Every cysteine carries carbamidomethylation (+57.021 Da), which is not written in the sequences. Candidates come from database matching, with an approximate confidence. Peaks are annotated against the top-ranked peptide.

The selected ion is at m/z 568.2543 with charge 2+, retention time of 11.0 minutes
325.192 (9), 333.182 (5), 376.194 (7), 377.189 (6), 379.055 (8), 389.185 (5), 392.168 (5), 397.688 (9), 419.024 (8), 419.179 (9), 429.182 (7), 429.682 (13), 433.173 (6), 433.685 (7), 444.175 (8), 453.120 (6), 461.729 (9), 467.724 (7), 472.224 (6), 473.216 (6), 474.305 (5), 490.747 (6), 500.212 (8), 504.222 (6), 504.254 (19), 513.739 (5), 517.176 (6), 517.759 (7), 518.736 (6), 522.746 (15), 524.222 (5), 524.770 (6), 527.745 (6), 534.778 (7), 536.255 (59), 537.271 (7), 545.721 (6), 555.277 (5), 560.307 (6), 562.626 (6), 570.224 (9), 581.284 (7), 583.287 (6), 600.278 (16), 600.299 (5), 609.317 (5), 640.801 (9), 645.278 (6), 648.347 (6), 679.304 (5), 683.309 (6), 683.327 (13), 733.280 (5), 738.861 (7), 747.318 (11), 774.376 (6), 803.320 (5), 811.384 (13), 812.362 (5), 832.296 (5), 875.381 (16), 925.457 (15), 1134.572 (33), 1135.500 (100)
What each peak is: 376.194 (y3), 389.185 (b3), 429.182 (y7-H2O(2+)), 429.682 (y7-NH3(2+)), 472.224 (b4-CH4SO), 536.255 (precursor-CH4SO(2+)), 600.278 (y5), 683.327 (y6-CH4SO), 747.318 (y6), 811.384 (y7-CH4SO), 875.381 (y7), 1135.500 (precursor)
Sequences that fit: {"M[+15.9949]LQM[+15.9949]HSNSR": "fairly high"}
PTMs: oxidation on M1 and oxidation on M4
Monoisotopic mass: 1134.4910 Da
Mass error: +2.7 ppm
Intensity explained: 40%
From protein: Elongation factor G (fusA, Q57CQ5)
Residues: 359-367
Precursor neutral mass: 1134.494 Da
Order not fixed by the main ion series: M1-L2, H5-S6, N7-R9

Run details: The material is from Brucella abortus. Conditions of this sample: material: cell lysate; extract: Strep-tag affinity pull-down of MpcA (MagStrep XT beads). Protease for the digest: trypsin. Mass spectrometer: timsTOF Pro.